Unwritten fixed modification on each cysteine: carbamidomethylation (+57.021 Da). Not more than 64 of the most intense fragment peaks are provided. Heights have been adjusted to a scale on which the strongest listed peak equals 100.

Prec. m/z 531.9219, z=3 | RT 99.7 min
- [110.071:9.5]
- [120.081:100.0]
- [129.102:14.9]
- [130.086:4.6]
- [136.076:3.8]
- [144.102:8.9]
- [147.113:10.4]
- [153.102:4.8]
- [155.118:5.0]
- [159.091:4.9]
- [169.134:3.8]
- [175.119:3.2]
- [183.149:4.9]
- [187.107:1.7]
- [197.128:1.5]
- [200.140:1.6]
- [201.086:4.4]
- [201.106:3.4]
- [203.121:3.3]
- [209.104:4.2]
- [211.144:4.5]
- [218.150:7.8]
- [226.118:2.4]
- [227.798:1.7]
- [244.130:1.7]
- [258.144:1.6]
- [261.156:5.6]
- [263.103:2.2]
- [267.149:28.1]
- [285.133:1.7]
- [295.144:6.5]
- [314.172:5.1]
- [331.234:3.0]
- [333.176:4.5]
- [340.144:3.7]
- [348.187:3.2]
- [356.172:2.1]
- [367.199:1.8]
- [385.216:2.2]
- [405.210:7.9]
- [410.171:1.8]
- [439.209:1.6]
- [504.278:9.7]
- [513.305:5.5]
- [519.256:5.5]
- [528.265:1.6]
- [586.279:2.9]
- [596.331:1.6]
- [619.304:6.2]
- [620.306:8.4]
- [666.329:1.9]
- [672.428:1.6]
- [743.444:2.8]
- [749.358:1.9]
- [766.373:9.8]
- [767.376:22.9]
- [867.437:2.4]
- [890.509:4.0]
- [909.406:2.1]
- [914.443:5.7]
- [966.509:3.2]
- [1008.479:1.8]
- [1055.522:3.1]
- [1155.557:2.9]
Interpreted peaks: 147.113 (y1 +K), 333.176 (y3 +GE), 519.256 (y4 +W), 666.329 (y5 +F), 909.406 (y7 +EN), 1008.479 (y8 +V), 1155.557 (y9 +F), 439.209 (b4), 586.279 (b5 +F), 129.102 (y1-H2O), 130.086 (y1-NH3), 258.144 (y2-H2O), 203.121 (a2), 340.144 (int(MAH)), 356.172 (int(AHF)), 110.071 (immonium H), 120.081 (immonium F), 159.091 (immonium W)
Leading candidate: VMAHFVENFWGEK (confident)
PTMs: none
Calculated monoisotopic mass: 1592.7446 Da
Error: -0.4 ppm
Matched intensity: 44%
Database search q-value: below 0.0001
Protein: F-BAR domain only protein 2 (Fcho2, Q3UQN2)
Protein positions: 2-14
Taxon: Mus musculus
Order taken from the database: V1-H4, E7-N8, G11-E12
Probably mixed in: FFFDVGSNK (2+), giving 261.156 (y2), 295.144 (b2), 348.187 (y3), 405.210 (y4), 504.278 (y5), 619.304 (y6), 766.373 (y7)

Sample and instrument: The sample material stems from Mus musculus. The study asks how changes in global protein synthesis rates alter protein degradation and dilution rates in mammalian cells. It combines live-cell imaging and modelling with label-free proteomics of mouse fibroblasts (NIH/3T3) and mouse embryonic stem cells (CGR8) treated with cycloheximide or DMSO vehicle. Enzyme used for proteolysis: trypsin. Precursors were fragmented using HCD; instrument: Orbitrap Exploris 480.